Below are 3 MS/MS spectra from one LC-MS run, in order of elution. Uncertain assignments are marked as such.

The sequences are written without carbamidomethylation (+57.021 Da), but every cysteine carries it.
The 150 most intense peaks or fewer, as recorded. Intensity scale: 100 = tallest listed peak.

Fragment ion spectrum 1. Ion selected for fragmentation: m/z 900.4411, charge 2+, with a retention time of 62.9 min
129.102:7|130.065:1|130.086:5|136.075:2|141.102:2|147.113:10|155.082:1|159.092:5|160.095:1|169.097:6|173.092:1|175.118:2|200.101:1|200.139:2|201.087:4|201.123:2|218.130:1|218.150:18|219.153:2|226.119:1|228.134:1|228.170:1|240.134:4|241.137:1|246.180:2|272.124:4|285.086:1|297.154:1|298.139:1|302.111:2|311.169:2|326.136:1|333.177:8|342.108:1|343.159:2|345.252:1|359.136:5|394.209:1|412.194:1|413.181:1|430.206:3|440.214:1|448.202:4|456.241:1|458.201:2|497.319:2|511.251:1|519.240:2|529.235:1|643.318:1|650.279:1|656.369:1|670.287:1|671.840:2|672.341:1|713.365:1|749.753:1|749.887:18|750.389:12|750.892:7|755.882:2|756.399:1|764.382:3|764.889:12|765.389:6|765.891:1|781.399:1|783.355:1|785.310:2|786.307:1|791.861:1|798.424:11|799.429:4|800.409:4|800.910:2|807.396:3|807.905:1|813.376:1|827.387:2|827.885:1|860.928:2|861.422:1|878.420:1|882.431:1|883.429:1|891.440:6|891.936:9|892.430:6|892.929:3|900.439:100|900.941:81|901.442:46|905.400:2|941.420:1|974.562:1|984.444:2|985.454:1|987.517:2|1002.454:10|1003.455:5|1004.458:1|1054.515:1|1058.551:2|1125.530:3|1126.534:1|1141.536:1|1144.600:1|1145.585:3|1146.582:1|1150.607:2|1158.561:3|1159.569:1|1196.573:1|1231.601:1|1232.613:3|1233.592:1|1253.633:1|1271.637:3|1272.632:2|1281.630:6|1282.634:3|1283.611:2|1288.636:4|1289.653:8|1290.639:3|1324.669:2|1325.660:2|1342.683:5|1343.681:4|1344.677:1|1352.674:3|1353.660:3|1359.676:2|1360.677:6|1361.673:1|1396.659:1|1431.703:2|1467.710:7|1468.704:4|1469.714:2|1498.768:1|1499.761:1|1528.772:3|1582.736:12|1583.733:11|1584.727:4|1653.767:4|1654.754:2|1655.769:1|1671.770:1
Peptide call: WDGVALRPPGTMADDAK
ID confidence: 99%
Molecular formula: C78H122N22O25S
Matched intensity: 78%
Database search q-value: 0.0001
Neutral mass: 1798.868 Da
Order taken from the database: P9-T11
Interpreted peaks:
129.102	y1-H2O
130.086	y1-NH3
147.113	y1
155.082	internal-PG
159.092	W immonium
160.095	W immonium iso1
200.139	y2-H2O
201.123	y2-NH3
218.150	y2
219.153	y2 iso1
228.134	internal-GVA
272.124	internal-DGV
302.111	b2
333.177	y3
343.159	internal-DGVA
359.136	b3
430.206	a4
448.202	y4
458.201	b4
519.240	y5
529.235	b5
650.279	y6
671.840	y13++
672.341	y13++ iso1
749.887	y15++
750.389	y15++ iso1
750.892	y15++ iso2
781.399	b7-NH3
783.355	b15-NH3++
791.861	b15++
798.424	b7
799.429	b7 iso1
807.396	y16++
827.387	b16++
827.885	b16++ iso1
891.440	prec-H2O++
891.936	prec-NH3++
892.430	prec-NH3++ iso1
892.929	prec-NH3++ iso2
900.439	prec++
900.941	prec++ iso1
901.442	prec++ iso2
905.400	y9
984.444	y10-H2O
985.454	y10-H2O iso1
1002.454	y10
1003.455	y10 iso1
1004.458	y10 iso2
1141.536	y11-NH3
1150.607	b11
1158.561	y11
1159.569	y11 iso1
1253.633	y12-H2O
1271.637	y12
1272.632	y12 iso1
1281.630	b12
1282.634	b12 iso1
1324.669	y13-H2O
1325.660	y13-NH3
1342.683	y13
1343.681	y13 iso1
1344.677	y13 iso2
1352.674	b13
1467.710	b14
1468.704	b14 iso1
1469.714	b14 iso2
1498.768	y15
1499.761	y15 iso1
1582.736	b15
1583.733	b15 iso1
1584.727	b15 iso2
1653.767	b16

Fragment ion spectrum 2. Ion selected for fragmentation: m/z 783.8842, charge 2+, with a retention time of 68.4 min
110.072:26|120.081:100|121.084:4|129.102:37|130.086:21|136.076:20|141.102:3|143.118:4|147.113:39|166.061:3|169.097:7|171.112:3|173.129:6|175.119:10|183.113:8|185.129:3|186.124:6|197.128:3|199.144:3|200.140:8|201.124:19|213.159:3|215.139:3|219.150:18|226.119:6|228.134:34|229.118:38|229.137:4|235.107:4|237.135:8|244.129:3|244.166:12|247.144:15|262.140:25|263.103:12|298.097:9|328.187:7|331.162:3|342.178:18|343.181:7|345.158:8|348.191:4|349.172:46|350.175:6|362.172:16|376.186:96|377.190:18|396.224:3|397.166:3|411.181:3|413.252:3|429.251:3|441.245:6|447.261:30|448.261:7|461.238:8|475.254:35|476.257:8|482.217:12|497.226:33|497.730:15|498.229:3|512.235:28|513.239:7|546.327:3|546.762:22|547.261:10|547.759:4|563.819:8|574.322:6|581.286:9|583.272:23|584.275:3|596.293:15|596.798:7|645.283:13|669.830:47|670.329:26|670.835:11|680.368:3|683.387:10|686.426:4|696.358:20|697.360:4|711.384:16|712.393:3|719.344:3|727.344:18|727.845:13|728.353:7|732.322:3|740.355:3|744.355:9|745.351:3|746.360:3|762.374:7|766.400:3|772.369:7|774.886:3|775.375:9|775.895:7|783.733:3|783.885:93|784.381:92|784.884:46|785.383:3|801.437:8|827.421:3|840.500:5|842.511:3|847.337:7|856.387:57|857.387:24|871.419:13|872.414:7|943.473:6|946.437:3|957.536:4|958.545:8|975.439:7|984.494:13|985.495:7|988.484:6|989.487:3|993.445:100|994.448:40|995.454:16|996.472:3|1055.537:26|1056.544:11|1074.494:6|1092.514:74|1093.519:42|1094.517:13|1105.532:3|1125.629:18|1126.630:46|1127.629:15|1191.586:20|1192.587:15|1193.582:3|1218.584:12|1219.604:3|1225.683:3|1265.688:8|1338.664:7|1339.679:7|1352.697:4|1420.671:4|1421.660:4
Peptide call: LDFVVHCLAYSDK
ID confidence: 60%
Not ruled out: IDFVVHCLAYSDK, 35%
Neutral mass: 1565.754 Da
Interpreted peaks, taking the likeliest candidate:
110.072	H immonium
120.081	F immonium
121.084	F immonium iso1
129.102	y1-H2O
130.086	y1-NH3
136.076	Y immonium
147.113	y1
185.129	internal-LA
199.144	internal-VV
201.124	a2
219.150	internal-FV-CO
229.118	b2
235.107	internal-AY
237.135	internal-VH
244.129	y2-H2O
247.144	internal-FV
262.140	y2
263.103	internal-DF
298.097	internal-HC
331.162	y3-H2O
345.158	internal-CLA
348.191	a3
349.172	y3
350.175	y3 iso1
362.172	internal-DFV
376.186	b3
377.190	b3 iso1
397.166	internal-VHC
411.181	internal-HCL
447.261	a4
448.261	a4 iso1
461.238	internal-DFVV
475.254	b4
476.257	b4 iso1
482.217	internal-HCLA
497.226	y8++
497.730	y8++ iso1
498.229	y8++ iso2
512.235	y4
513.239	y4 iso1
546.327	a5
546.762	y9++
547.261	y9++ iso1
547.759	y9++ iso2
574.322	b5
583.272	y5
584.275	y5 iso1
596.293	y10++
596.798	y10++ iso1
669.830	y11++
670.329	y11++ iso1
670.835	y11++ iso2
683.387	a6
696.358	y6
697.360	y6 iso1
711.384	b6
712.393	b6 iso1
727.344	y12++
727.845	y12++ iso1
728.353	y12++ iso2
774.886	prec-H2O++
775.375	prec-NH3++
783.885	prec++
784.381	prec++ iso1
784.884	prec++ iso2
785.383	prec++ iso3
856.387	y7
857.387	y7 iso1
871.419	b7
872.414	b7 iso1
975.439	y8-H2O
984.494	b8
985.495	b8 iso1
993.445	y8
994.448	y8 iso1
995.454	y8 iso2
1055.537	b9
1056.544	b9 iso1
1074.494	y9-H2O
1092.514	y9
1093.519	y9 iso1
1094.517	y9 iso2
1191.586	y10
1192.587	y10 iso1
1193.582	y10 iso2
1218.584	b10
1338.664	y11
1339.679	y11 iso1
1420.671	b12

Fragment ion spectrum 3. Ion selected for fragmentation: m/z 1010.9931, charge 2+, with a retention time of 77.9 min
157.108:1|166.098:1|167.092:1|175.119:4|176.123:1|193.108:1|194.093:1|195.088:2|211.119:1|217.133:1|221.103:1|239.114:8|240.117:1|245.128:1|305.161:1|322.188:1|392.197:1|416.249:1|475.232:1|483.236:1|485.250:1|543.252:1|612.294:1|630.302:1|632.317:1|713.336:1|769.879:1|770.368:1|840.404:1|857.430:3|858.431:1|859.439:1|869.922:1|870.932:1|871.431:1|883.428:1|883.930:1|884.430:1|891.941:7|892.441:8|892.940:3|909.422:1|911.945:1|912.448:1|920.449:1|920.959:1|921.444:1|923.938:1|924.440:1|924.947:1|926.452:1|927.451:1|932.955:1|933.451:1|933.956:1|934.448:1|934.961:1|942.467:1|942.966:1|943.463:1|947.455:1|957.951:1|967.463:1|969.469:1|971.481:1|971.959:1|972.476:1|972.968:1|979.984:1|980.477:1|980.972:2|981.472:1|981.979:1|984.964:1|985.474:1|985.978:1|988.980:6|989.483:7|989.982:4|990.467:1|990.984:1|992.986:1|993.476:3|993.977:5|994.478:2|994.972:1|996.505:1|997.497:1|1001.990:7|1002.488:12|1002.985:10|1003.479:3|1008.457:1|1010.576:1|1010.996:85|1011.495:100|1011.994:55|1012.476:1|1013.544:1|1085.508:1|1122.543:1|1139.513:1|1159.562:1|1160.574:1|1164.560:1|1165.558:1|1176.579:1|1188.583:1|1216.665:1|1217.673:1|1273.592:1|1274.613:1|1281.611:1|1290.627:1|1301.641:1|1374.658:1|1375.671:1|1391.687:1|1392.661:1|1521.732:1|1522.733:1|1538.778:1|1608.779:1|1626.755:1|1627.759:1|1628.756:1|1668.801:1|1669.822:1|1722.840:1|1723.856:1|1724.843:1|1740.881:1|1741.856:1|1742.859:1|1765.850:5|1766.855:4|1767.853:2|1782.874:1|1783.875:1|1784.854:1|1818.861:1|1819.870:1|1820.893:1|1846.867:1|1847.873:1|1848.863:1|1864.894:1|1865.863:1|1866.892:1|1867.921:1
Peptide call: HTPFFTNYRPQFYFR
ID confidence: 99%
Molecular formula: C99H129N25O22
Matched intensity: 85%
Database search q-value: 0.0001
Neutral mass: 2019.972 Da
Order taken from the database: P3-F4, N7-Y8, P10-Q11
Interpreted peaks:
157.108	y1-H2O
175.119	y1
176.123	y1 iso1
211.119	a2
217.133	internal-PF-CO
221.103	b2-H2O
239.114	b2
240.117	b2 iso1
245.128	internal-PF
305.161	y2-NH3
322.188	y2
392.197	internal-PFF
483.236	b4
485.250	y3
612.294	b5-H2O
630.302	b5
632.317	y4
713.336	b6-H2O
769.879	y11++
840.404	y6-NH3
857.430	y6
858.431	y6 iso1
859.439	y6 iso2
883.428	y13-NH3++
883.930	y13-NH3++ iso1
884.430	y13-NH3++ iso2
891.941	y13++
892.441	y13++ iso1
892.940	y13++ iso2
923.938	b14++
924.440	b14++ iso1
924.947	b14++ iso2
933.956	y14-NH3++
942.467	y14++
942.966	y14++ iso1
943.463	y14++ iso2
996.505	y7-NH3
1001.990	prec-H2O++
1002.488	prec-NH3++
1002.985	prec-NH3++ iso1
1003.479	prec-NH3++ iso2
1008.457	b8
1010.996	prec++
1011.495	prec++ iso1
1011.994	prec++ iso2
1159.562	y8-NH3
1160.574	y8-NH3 iso1
1164.560	b9
1165.558	b9 iso1
1290.627	y9
1374.658	y10-NH3
1375.671	y10-NH3 iso1
1391.687	y10
1521.732	y11-NH3
1522.733	y11-NH3 iso1
1668.801	y12-NH3
1765.850	y13-NH3
1766.855	y13-NH3 iso1
1767.853	y13-NH3 iso2
1782.874	y13
1783.875	y13 iso1
1846.867	b14
1847.873	b14 iso1
1848.863	b14 iso2
1866.892	y14-NH3

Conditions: Source organism: Methylocystis hydrogenophila. The study tests whether the type IIa methanotroph Methylocystis sp. strain SC2 can use hydrogen together with methane to raise biomass and protein yield. Cultures were grown at different CH4/O2 ratios with or without added H2, and their proteomes were compared by label-free proteomics. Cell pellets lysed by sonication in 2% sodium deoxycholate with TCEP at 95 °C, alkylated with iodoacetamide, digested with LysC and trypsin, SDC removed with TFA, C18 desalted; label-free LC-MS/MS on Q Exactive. enzyme=trypsin. Acquisition was done on Q Exactive.